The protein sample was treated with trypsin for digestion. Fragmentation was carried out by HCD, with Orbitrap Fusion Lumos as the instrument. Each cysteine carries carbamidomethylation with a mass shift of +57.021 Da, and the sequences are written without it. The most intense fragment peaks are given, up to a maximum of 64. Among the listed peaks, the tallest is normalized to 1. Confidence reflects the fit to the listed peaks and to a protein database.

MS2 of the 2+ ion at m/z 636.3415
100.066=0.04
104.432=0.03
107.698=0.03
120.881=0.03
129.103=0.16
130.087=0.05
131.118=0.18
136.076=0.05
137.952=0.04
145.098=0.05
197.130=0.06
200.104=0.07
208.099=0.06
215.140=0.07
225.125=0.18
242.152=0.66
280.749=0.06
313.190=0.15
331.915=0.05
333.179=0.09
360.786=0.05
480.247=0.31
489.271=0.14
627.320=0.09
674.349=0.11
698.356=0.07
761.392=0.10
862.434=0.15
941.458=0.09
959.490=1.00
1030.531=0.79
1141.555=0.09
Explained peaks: 333.179 [y3 +ADK], 489.271 [y5 +GV], 674.349 [y7 +NA], 761.392 [y8 +S], 862.434 [y9 +T], 959.490 [y10 +P], 480.247 [y10++], 1030.531 [y11 +A], 242.152 [b2 +IQ], 313.190 [b3 +A], 129.103 [y1-H2O], 130.087 [y1-NH3], 1141.555 [y12-NH3], 225.125 [b2-NH3], 200.104 [internal-QA]
Peptide call: IQAPTSNAGVADK
Conf.: secure, 99%
PTMs: none
Chemical formula: C53H90N16O20
Cleavages seen: 7 of 12
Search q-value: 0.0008
Residues whose order the peaks leave open: I1-Q2, N7-A8, G9-V10, A11-K13